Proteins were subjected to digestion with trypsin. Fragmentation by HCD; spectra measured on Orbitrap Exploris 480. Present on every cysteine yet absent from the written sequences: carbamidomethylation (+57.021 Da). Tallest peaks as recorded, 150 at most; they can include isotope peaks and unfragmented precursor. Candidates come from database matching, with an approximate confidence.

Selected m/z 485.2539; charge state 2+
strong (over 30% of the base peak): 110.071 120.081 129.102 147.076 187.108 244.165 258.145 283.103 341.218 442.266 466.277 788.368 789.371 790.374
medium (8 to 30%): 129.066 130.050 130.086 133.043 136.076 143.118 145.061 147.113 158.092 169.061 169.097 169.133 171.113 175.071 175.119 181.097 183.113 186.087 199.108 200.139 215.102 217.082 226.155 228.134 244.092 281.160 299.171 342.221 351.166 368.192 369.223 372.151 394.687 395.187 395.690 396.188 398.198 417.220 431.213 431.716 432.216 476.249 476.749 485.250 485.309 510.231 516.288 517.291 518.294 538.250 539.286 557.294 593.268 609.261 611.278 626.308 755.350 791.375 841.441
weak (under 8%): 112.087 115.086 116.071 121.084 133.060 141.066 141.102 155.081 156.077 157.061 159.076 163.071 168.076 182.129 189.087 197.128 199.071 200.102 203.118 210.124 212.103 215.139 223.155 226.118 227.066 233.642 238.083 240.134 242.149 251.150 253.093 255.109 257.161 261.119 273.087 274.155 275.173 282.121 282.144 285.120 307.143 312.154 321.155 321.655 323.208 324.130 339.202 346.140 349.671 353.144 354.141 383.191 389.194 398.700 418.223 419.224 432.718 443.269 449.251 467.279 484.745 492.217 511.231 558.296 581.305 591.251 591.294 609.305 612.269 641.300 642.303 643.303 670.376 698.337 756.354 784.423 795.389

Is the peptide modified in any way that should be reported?
No, nothing to report.

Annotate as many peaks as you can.
- y1+ +K, 147.113
- y2+ +P, 244.165
- y3+ +P, 341.218
- y4+ +T, 442.266
- y5+ +D, 557.294
- y6+ +I, 670.376
- y7+ +N, 784.423
- y8+ +G, 841.441
- b2+ +QG, 186.087
- y1-H2O+, 129.102
- y1-NH3+, 130.086
- y2-H2O+, 226.155
- y3-H2O+, 323.208
- y5-H2O+, 539.286
- b2-H2O+, 168.076
- b2-NH3+, 169.061
- b3-H2O+, 282.121
- b3-NH3+, 283.103
- b5-H2O+, 510.231
- b6-H2O+, 611.278
- a2+, 158.092
- precursor-H2O++, 476.249
- precursor++, 485.250
- y3+ 13C, 342.221
- y4+ 13C, 443.269
- precursor-H2O++ 13C, 476.749
- b5-H2O+ 13C, 511.231
- y5+ 13C, 558.296

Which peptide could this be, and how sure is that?
QGNIDTPPK
Confidence in the match: very high, 99%
Lower-ranked matches: n/a

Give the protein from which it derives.
Vesicle amine transport 1 like (VAT1L, F6RA71), residues 190 to 198.

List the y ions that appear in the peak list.
y1, y2, y3, y4, y5, y6, y7 and y8.